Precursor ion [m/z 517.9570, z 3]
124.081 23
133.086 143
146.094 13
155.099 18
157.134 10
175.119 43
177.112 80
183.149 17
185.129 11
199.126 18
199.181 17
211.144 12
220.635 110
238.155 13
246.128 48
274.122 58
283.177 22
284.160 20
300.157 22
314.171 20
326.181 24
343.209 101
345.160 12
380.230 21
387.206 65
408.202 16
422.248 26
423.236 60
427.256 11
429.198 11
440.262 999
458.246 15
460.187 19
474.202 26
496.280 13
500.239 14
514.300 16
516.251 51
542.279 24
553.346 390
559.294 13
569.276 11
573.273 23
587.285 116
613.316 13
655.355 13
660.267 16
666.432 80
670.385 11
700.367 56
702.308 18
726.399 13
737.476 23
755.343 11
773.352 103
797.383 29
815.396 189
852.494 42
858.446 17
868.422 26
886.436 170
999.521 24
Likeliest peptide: C(cam)LIEALDAILPPAR (prob. 99%)
Formula: C69H118N18O20S; Precursor mass error: +0.1 ppm; Share of listed intensity explained: 78%; Bond coverage: 11 of 13; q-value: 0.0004; Precursor neutral mass: 1550.849 Da; Residues whose order the peaks leave open: C1-L2, P12-A13
Fragment assignments: AL-CO internal (157.134); y1 (175.119); LP-CO internal (183.149); AL internal (185.129); LP internal (211.144); y4++ (220.635); a2 (246.128); b2 (274.122); ALD internal (300.157); IEA internal (314.171); y3-NH3 (326.181); y3 (343.209); b3 (387.206); y4-H2O (422.248); y4-NH3 (423.236); LIEA internal (427.256); EALD internal (429.198); y4 (440.262); b4 (516.251); y5 (553.346); a5 (559.294); b5-H2O (569.276); b5 (587.285); y6 (666.432); b6 (700.367); b7-H2O (797.383); b7 (815.396); y8 (852.494); b8-H2O (868.422); b8 (886.436); b9 (999.521)

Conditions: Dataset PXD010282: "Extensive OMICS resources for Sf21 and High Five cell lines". Species in the dataset: Spodoptera frugiperda and Trichoplusia ni. Experimental condition: strain: High Five; material: cells; extract: tryptic peptides, high pH reversed-phase prefractionated; method: MaxQuant Andromeda peak list, HCD FTMS. Digestion enzyme: trypsin. Fragment m/z values are singly charged equivalents where a charge could be assigned, and as recorded otherwise.